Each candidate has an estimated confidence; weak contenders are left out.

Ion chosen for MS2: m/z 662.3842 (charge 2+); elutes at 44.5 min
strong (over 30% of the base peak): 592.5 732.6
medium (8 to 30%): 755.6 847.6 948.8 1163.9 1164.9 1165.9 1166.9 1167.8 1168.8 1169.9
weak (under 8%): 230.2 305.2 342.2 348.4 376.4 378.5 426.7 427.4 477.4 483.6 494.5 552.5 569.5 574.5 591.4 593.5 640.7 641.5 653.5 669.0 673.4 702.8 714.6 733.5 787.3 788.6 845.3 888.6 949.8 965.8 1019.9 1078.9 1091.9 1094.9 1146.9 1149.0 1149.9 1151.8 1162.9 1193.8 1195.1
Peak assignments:
a1	348.4
b1	376.4
b2	477.4
y5-NH3	552.5
y5	569.5
b3	592.5
b3 13C	593.5
parent-H2O^2+	653.5
y6	732.6
y6 13C	733.5
b4	755.6
y7	847.6
y8	948.8
y8 13C	949.8
b6	965.8
b7	1078.9
b8	1149.9
Likeliest peptide: [TMTpro]-ATDYPLIAR, probability 99%
Mods: a TMTpro tag on the N-terminus | Chemical formula: C54[13C]7H99N13[15N]2O17 | Calculated mass: 1322.7519 Da | Mass error: +1.5 ppm | Bond coverage: 7 of 8 | Source protein: Ras association domain-containing protein 2 (RASSF2, P50749) | Protein positions: 237-245 | Order not fixed by the main ion series: P5-L6

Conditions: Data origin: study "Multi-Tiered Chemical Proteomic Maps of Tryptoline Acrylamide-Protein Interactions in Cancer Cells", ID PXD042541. This sample is of Homo sapiens origin. Enzyme: trypsin. Which fragmentation method? CID. Expect fragment mass errors of up to 0.5 m/z.